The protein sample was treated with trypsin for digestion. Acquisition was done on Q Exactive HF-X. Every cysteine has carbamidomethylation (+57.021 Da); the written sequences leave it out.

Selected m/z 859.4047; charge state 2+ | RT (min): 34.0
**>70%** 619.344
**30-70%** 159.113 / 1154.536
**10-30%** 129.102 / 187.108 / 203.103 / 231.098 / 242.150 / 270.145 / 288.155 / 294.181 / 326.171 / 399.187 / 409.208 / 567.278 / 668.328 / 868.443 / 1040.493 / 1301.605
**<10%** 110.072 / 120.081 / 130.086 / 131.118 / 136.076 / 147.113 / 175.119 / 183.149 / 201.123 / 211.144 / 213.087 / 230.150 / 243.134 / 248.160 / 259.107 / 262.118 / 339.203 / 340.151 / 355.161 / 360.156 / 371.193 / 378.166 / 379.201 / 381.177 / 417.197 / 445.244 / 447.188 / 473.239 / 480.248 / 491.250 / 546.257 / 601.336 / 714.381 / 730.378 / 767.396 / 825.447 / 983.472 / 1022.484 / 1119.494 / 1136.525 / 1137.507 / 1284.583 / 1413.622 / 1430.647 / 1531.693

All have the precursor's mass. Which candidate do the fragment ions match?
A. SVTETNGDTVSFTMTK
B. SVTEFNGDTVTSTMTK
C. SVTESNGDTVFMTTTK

B; SVTEFNGDTVTSTMTK.

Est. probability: 99%
Fragment annotation:
mz,ion
159.113,a2
1154.536,y11
231.098,TE internal
187.108,b2
1040.493,y10
1301.605,y12
668.328,y6
868.443,y8
270.145,b3-H2O
567.278,y5
399.187,b4-H2O
203.103,TE-CO internal
129.102,y1-H2O
288.155,b3
120.081,immonium F
767.396,y7
983.472,y9
480.248,y4
213.087,TE-H2O internal
248.160,y2
379.201,y3
417.197,b4
378.166,TEF internal
1430.647,y13
1137.507,y11-NH3
147.113,y1
1531.693,y14
1284.583,y12-NH3
262.118,FN internal
130.086,y1-NH3
546.257,b5-H2O
201.123,VT internal
1136.525,y11-H2O
1022.484,y10-H2O
360.156,TEF-H2O internal
230.150,y2-H2O
1413.622,y13-NH3